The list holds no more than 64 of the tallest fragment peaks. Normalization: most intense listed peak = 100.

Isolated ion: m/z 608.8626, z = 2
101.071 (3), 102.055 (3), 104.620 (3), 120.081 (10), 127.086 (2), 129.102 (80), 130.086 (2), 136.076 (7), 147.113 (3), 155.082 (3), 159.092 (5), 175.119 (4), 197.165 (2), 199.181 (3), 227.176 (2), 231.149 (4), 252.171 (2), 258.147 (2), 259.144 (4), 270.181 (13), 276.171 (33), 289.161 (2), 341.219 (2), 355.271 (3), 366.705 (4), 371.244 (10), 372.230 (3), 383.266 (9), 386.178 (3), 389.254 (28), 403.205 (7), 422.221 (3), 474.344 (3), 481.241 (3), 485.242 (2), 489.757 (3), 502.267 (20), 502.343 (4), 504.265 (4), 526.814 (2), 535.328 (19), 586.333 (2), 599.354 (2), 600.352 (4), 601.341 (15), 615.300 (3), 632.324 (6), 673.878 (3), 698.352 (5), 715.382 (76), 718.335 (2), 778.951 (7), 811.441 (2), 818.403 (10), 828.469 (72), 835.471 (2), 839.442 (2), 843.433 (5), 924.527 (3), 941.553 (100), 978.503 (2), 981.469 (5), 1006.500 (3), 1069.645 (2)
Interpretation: FKLINVVNNR
Confidence in the match: 99%
Mods: none
Theoretical neutral mass: 1215.7088 Da
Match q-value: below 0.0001
Protein: PDZ domain-containing protein (Amuc_2107, B2UPN8)
Residues: 1023-1032
Measured neutral mass: 1215.711 Da
Order not shown by the fragments: none
Annotation: 120.081 imm F | 175.119 y1 | 199.181 internal-LI-CO | 227.176 internal-LI | 259.144 b2-NH3 | 276.171 b2 | 289.161 y2 | 341.219 internal-LIN | 355.271 internal-KLI | 371.244 b3-H2O | 372.230 b3-NH3 | 386.178 y3-NH3 | 389.254 b3 | 403.205 y3 | 474.344 a4 | 485.242 y4-NH3 | 502.267 y4 | 502.343 b4 | 526.814 y9-NH3 2+ | 535.328 y9 2+ | 599.354 b5-NH3 | 600.352 precursor-NH3 2+ | 601.341 y5 | 698.352 y6-NH3 | 715.382 y6 | 811.441 y7-NH3 | 828.469 y7 | 924.527 y8-NH3 | 941.553 y8 | 1069.645 y9
Probable second peptide in the scan: KRETAEQYWQDLEK (3+), giving 147.113 y1 | 504.265 y4 | 586.333 b5 | 632.324 y5 | 818.403 y6 | 843.433 b7 | 981.469 y7 | 1006.500 b8

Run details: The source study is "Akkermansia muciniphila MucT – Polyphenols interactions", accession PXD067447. The analysed material came from Akkermansia muciniphila ATCC BAA-835. Experimental condition: strain: MucT (ATCC BAA-835); material: cells; medium: basal medium; treatment: vehicle control; time: 12 h. Proteins were proteolysed with trypsin. Tandem mass spectra were obtained on Orbitrap Exploris 480 by means of HCD fragmentation.